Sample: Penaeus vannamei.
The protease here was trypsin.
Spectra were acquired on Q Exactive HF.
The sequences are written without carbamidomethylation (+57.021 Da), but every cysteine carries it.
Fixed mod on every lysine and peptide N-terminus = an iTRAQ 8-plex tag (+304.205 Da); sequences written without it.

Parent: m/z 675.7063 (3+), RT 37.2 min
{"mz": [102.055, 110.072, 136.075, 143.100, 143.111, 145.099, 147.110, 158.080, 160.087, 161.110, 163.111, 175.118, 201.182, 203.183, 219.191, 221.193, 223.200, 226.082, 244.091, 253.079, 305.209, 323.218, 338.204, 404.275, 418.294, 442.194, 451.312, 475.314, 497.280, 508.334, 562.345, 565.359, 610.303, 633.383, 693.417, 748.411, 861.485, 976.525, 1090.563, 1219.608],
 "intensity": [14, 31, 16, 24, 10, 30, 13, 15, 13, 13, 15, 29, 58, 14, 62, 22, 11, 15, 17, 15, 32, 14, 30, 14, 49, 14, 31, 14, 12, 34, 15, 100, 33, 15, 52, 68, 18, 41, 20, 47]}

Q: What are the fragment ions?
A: 565.359 = y3 | 748.411 = b5 | 693.417 = y4 | 418.294 = b1 | 1219.608 = b9 | 976.525 = b7 | 508.334 = y2 | 305.209 = intact tag | 451.312 = y1 | 1090.563 = b8 | 861.485 = b6 | 244.091 = internal NE | 633.383 = b4 | 562.345 = b3 | 226.082 = internal NE-H2O | 475.314 = b2 | 102.055 = imm. E

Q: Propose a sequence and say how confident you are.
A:
  LGSADLDNEIQGGK (99%)

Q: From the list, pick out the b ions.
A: b1, b2, b3, b4, b5, b6, b7, b8 and b9.

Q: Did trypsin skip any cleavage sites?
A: Missed sites: 0.

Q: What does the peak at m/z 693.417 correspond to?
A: What appears at m/z 693.417 is y4, namely the last 4 residues (QGGK), charge 1+.